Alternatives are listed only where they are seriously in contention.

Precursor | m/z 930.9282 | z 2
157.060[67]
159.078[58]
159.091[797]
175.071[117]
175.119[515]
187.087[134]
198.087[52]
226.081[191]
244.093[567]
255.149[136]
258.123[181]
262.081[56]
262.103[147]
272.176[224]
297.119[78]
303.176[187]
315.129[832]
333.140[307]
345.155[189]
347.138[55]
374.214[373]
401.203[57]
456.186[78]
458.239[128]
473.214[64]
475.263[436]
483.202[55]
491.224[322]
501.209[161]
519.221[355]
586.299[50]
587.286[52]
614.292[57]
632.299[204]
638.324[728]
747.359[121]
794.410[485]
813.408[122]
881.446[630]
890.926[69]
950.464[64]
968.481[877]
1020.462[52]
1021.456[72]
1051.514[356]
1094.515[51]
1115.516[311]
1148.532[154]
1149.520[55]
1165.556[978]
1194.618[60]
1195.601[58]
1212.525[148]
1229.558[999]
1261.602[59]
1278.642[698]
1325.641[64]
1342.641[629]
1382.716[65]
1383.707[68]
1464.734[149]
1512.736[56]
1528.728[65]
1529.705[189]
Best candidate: SSSAWLNM[+15.9949]SSGVYTAQR - almost certain, 99%
Mass error: -2.9 ppm | Share of listed intensity explained: 83% | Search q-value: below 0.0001 | Source protein: Bacterial extracellular solute-binding protein, family 7 (SPO2573, Q5LQB9) | Position in protein: 340-356 | Precursor neutral mass: 1859.842 Da | Residues the ladder does not order: G11-V12
Peaks accounted for: y1 (175.12), y2 (303.18), y3 (374.21), y4 (475.26), y5 (638.32), y7 (794.41), y8 (881.45), y9 (968.48), y10 (1115.52), y11 (1229.56), y12 (1342.64), y13 (1528.73), b2 (175.07), b3 (262.10), b4 (333.14), b5 (519.22), b6 (632.30), y4-NH3 (458.24), y9-H2O (950.46), y10-CH4SO (1051.51), y11-CH4SO (1165.56), y11-NH3 (1212.53), y12-CH4SO (1278.64), b2-H2O (157.06), b3-H2O (244.09), b4-H2O (315.13), b5-H2O (501.21), b6-H2O (614.29), a5 (491.22), internal SA (159.08), internal AW (258.12), internal SAW (345.16), imm W (159.09)

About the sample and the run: The study's record names Alteromonas macleodii and Ruegeria pomeroyi DSS-3. Enzyme: trypsin. For these measurements the instrument was Orbitrap Fusion.